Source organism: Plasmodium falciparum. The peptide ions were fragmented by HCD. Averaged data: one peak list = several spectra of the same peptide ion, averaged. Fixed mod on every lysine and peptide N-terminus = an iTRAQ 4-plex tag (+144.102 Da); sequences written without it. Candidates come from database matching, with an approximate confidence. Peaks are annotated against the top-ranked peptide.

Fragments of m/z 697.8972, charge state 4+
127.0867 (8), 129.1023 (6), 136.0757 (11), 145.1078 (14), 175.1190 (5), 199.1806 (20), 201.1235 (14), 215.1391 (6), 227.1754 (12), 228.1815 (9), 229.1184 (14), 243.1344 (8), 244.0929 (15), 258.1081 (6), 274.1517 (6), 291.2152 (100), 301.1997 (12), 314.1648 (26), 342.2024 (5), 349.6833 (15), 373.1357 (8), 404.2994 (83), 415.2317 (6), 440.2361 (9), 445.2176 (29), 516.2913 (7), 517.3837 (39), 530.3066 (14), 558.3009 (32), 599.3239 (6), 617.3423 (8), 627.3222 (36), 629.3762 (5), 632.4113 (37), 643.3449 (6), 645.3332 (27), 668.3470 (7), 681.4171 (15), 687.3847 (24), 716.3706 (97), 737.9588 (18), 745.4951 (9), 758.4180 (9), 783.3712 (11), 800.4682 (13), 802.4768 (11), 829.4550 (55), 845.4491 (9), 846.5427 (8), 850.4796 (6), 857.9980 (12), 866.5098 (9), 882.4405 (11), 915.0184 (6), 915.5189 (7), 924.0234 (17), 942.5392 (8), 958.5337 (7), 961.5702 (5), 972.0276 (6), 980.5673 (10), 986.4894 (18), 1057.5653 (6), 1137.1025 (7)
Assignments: 291.2152 y1, 404.2994 y2, 517.3837 y3, 632.4113 y4, 745.4951 y5, 846.5427 y6, 961.5702 y7, 681.4171 y9^2, 737.9588 y10^2, 802.4768 y11^2, 866.5098 y12^2, 924.0234 y13^2, 980.5673 y14^2, 274.1517 b1, 445.2176 b3, 558.3009 b4, 645.3332 b5, 716.3706 b6, 829.4550 b7, 942.5392 b8, 1057.5653 b9, 850.4796 b13^2, 972.0276 b15^2, 857.9980 y12-NH3^2, 915.0184 y13-H2O^2, 627.3222 b5-H2O, 530.3066 a4, 617.3423 a5, 199.1806 int(II-CO), 201.1235 int(LS), 215.1391 int(TL), 227.1754 int(II), 229.1184 int(ID), 243.1344 int(EI), 244.0929 int(DQ), 258.1081 int(QE), 342.2024 int(IID), 373.1357 int(DQE), 516.2913 int(KQD), 629.3762 int(IKQD), 145.1078 whole tag, 915.5189 y13-H2O^2 M+1
Proposed sequence: EGNLSAIIDQEIKQDTLDILK - 99%
Elemental formula: C114[13C]9H210N29[15N]3O40; Cleavages seen: 19 of 20